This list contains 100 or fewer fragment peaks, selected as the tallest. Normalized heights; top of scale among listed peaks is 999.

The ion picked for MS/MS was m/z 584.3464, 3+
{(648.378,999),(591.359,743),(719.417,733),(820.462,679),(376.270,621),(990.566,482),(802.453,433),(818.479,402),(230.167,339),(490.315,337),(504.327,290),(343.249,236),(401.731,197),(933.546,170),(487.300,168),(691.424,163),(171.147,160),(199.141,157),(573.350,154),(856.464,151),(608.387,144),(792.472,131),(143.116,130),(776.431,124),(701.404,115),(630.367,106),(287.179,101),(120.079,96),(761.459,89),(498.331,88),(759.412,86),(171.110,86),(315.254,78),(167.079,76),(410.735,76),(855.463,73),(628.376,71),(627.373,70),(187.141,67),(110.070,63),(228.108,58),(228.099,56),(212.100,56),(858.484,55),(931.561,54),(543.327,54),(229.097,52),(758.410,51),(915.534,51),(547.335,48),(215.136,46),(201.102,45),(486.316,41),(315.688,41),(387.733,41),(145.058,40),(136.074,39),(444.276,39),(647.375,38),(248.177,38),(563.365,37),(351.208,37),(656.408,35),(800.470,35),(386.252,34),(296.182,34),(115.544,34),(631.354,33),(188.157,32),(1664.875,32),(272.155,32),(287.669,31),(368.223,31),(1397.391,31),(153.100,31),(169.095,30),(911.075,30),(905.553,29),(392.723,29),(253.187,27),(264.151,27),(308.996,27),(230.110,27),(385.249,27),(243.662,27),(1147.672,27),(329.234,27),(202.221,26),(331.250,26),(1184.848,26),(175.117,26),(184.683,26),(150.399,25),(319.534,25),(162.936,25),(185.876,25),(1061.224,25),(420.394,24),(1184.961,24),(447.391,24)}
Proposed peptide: (+229.16)-LFTQTLGLGSQK(+229.16) - very high
Calculated monoisotopic mass: 1750.0395 Da
Intensity explained: 74%
Bond coverage: 11 of 11
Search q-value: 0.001
Measured neutral mass: 1750.017 Da
Termini: one end was not made by the enzyme
Ions assigned: 376.27 y1, 504.33 y2, 296.18 y3^2, 648.38 y4, 761.46 y5, 818.48 y6, 931.56 y7, 343.25 b1, 490.32 b2, 591.36 b3, 719.42 b4, 820.46 b5, 933.55 b6, 990.57 b7, 486.32 y2-H2O, 487.30 y2-NH3, 287.18 y3-H2O^2, 287.67 y3-NH3^2, 630.37 y4-H2O, 631.35 y4-NH3, 315.69 y4-H2O^2, 800.47 y6-H2O, 573.35 b3-H2O, 701.40 b4-H2O, 802.45 b5-H2O, 915.53 b6-H2O, 315.25 a1, 563.37 a3, 691.42 a4, 792.47 a5, 905.55 a6, 143.12 int LG-CO, 145.06 int GS, 171.11 int LG, 187.14 int TL-CO, 212.10 int TQ-H2O, 215.14 int TL, 230.11 int TQ, 272.16 int TLG, 120.08 immonium F, 230.17 cleaved tag

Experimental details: Species of origin: Mus musculus. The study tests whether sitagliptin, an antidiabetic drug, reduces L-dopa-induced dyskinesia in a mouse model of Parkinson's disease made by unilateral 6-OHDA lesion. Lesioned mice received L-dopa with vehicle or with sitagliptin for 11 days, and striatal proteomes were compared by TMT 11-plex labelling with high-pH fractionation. Digestion protease: trypsin. For these measurements the instrument was Orbitrap Exploris 240 and fragmentation was done by HCD.